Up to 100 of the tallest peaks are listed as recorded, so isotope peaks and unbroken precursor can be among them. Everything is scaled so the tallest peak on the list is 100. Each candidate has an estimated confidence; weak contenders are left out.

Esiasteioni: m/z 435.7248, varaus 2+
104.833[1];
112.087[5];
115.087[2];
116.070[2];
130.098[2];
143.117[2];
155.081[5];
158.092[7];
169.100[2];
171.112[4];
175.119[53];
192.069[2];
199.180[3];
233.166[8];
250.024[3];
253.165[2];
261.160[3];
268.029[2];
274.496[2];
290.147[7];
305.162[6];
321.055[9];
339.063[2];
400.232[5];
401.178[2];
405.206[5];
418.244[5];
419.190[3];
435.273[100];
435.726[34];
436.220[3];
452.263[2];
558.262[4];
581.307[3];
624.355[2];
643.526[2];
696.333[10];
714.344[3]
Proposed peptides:
#1 (pyro)-QAIREDR - 0.95
Elemental formula: C35H59N13O13
Error: -0.6 ppm
Explained intensity: 43%
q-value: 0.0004
Taxon: Bacillus subtilis
Observed mass: 869.435 Da
Order not shown by the fragments: Q1-R4
Ions assigned:
immonium R-NH3: 112.087
a2: 155.081
y1-NH3: 158.092
y1: 175.119
y2: 290.147
y3-H2O: 401.178
y3: 419.190
parent++: 435.726
b4: 452.263
y4-NH3: 558.262
b5: 581.307
b6: 696.333

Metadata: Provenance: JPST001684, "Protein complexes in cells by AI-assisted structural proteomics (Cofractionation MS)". Species sampled: Bacillus subtilis subsp. subtilis str. 168. Sample conditions: strain: 168. Protease for the digest: trypsin. MS instrument: Q Exactive.